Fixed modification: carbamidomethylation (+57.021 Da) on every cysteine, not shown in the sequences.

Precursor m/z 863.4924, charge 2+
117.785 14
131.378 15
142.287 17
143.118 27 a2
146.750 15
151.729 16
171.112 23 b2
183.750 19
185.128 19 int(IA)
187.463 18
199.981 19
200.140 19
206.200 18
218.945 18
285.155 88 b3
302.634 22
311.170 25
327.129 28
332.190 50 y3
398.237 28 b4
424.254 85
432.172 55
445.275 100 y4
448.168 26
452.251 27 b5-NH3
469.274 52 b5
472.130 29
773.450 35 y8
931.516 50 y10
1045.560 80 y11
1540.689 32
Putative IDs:
  GLNIALVNGTTGAVLGQK, 99%
Modifications: none
Precursor mass error: -4.8 ppm
Bond coverage: 9 of 17
Species: Homo sapiens
Order taken from the database: G1-L2, L6-V7, G9-T10, T11-V14, G16-K18

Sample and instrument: The biological source of the sample is Homo sapiens. The sample was digested using trypsin. For these spectra the fragmentation method was HCD.